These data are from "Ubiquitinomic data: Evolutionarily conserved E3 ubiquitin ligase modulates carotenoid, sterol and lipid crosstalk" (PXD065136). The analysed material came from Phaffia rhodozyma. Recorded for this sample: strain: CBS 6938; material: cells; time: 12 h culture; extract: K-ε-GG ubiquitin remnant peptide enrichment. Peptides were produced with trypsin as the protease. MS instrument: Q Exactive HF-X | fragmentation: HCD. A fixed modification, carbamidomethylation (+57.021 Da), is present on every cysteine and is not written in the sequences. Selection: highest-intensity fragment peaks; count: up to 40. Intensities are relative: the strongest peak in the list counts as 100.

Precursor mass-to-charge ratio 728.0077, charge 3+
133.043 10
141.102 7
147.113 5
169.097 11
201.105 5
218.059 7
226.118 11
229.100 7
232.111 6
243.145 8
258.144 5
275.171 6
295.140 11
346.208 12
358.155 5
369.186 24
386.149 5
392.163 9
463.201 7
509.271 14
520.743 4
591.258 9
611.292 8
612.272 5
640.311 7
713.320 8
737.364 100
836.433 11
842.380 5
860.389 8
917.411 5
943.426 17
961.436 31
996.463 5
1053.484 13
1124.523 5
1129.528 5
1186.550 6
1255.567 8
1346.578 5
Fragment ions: y1 = 147.113, y2 = 275.171, y3 = 346.208, y4 = 509.271, y5 = 640.311, y6 = 737.364, y6++ = 369.186, y7 = 836.433, y8 = 996.463, y9 = 1053.484, y10 = 1124.523, y11++ = 611.292, b6 = 612.272, b7 = 713.320, b8 = 860.389, b9 = 961.436, b11 = 1129.528, b12 = 1186.550, b13 = 1346.578, y2-NH3 = 258.144, b8-H2O = 842.380, b9-H2O = 943.426, b10-H2O++ = 520.743, internal PA-CO = 141.102, internal PA = 169.097, internal PM-CO = 201.105, internal GC = 218.059, internal PAG = 226.118, internal PM = 229.100, internal PAGC = 386.149, internal PMY = 392.163, internal PMYA = 463.201, internal PMYAQ = 591.258, immonium C(cam) = 133.043
Best hit: SSNSVHTFTPAGCVPMYAQK
Match probability: 99%
PTMs: only the fixed ones; Formula: C94H144N26O30S2; Theoretical neutral mass: 2180.9983 Da; Precursor mass error: +1.4 ppm; Share of listed intensity explained: 91%; Source protein: Cytochrome c oxidase, subunit VIa/COX13 (A0A0F7SHP4); Organism: Phaffia rhodozyma; Precursor neutral mass: 2181.001 Da; Peptide ends: one end was not made by the enzyme